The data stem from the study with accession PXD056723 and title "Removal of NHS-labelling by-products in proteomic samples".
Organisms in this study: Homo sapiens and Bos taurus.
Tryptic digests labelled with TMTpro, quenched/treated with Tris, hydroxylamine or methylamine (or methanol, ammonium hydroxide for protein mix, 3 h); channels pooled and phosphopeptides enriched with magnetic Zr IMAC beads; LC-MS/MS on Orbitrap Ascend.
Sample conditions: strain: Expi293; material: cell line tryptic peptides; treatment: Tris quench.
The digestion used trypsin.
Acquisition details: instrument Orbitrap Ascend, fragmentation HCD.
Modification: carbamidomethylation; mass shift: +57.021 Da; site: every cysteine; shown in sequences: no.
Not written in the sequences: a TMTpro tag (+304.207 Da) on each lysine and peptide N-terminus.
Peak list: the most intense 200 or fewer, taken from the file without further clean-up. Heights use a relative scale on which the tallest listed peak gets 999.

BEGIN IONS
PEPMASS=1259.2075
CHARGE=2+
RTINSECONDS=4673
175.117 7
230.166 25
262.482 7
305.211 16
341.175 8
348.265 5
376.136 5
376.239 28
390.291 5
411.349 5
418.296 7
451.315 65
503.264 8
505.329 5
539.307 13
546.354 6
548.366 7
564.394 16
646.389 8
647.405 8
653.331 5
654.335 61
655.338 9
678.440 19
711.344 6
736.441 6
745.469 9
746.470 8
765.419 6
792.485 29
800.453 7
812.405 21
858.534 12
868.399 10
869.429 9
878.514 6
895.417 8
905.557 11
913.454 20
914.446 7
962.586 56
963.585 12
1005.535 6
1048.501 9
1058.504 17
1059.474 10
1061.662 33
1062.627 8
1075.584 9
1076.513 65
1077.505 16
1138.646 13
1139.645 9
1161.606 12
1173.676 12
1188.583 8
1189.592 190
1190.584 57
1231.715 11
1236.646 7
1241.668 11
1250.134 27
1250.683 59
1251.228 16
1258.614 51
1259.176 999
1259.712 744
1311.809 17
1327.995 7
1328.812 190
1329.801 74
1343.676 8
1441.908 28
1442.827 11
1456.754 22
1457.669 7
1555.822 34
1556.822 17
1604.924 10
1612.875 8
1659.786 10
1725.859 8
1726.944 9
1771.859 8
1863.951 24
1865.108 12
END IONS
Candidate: AYDGTTYLPGIVGLNNIK
P(correct): 99%
Modified residues: only the fixed ones; Precursor error: -5.2 ppm; Share of listed intensity explained: 29%; Backbone bonds with an ion: 14 of 17; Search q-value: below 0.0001; Observed mass: 2516.400 Da; Residues the ladder does not order: A1-Y2, G4-T5, P9-G10
What each peak is: 305.211 -> intact tag; 451.315 -> y1; 539.307 -> b2; 564.394 -> y2; 654.335 -> b3; 655.338 -> b3 iso1; 678.440 -> y3; 792.485 -> y4; 812.405 -> b5; 905.557 -> y5; 913.454 -> b6; 962.586 -> y6; 963.585 -> y6 iso1; 1058.504 -> b7-H2O; 1061.662 -> y7; 1076.513 -> b7; 1161.606 -> a8; 1189.592 -> b8; 1250.683 -> precursor-NH3(2+); 1328.812 -> y10; 1343.676 -> b10; 1441.908 -> y11; 1456.754 -> b11; 1555.822 -> b12; 1556.822 -> b12 iso1
Probably co-isolated: QLTVQMMQNPQILAALQER, charge 2, m/z 1258.68; its peaks: 175.117 -> y1; 546.354 -> b2; 647.405 -> b3; 746.470 -> b4; 800.453 -> y7; 1138.646 -> y10